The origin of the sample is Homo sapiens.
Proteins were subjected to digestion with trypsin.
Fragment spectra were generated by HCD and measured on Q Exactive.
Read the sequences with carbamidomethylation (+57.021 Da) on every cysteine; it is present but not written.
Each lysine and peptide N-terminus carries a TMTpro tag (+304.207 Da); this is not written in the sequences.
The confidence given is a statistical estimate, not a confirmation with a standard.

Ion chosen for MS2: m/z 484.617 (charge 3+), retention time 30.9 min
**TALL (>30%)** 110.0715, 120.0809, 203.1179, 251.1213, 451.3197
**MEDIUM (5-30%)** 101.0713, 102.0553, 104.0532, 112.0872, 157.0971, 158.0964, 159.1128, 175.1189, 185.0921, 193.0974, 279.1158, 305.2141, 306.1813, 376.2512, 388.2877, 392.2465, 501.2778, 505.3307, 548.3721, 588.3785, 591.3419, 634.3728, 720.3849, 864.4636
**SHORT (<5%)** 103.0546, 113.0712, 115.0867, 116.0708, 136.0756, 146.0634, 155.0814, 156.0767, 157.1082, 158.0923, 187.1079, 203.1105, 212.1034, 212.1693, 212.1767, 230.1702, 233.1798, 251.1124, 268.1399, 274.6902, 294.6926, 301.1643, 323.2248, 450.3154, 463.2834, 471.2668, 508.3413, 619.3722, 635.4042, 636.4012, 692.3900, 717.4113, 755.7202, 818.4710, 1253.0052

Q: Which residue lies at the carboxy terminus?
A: That is lysine (K).

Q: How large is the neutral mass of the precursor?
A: 1450.829 Da, where the mass equals 3 times (m/z − 1.00728).

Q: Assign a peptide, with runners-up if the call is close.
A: SLETEHK - near certain

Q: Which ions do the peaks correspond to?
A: {"102.0553": "imm(E)", "110.0715": "imm(H)", "294.6926": "y2++", "305.2141": "intact tag", "392.2465": "b1", "451.3197": "y1", "505.3307": "b2", "588.3785": "y2", "634.3728": "b3", "818.4710": "y4", "864.4636": "b5"}